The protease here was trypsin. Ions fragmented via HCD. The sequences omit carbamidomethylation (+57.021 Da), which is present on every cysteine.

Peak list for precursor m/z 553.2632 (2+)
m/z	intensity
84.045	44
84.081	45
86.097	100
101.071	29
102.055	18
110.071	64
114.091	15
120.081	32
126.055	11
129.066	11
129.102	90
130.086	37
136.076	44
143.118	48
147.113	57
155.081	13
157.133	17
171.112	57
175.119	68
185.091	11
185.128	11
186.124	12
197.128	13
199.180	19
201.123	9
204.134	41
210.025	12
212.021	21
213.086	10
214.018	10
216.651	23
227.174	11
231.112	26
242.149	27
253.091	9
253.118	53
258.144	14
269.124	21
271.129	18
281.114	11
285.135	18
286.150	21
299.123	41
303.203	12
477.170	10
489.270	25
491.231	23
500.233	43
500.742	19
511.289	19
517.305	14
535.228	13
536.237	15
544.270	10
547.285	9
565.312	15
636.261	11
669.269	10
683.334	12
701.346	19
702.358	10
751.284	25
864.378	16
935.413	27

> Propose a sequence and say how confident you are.
VAALDCAEEK
Probability correct: 99%
Other contenders: none

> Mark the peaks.
147.113: y1, 636.261: y5, 751.284: y6, 864.378: y7, 935.413: y8, 171.112: b2, 242.149: b3, 129.102: y1-H2O, 130.086: y1-NH3, 258.144: y2-H2O, 143.118: a2, 84.045: immonium E-H2O, 84.081: immonium K-NH3, 86.097: immonium L/I, 102.055: immonium E

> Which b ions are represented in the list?
b2 and b3.

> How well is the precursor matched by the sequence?
Against the calculated m/z of 553.2633, the error is -0.3 ppm.

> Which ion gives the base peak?
It is immonium L/I at m/z 86.097: the immonium ion of leucine or isoleucine.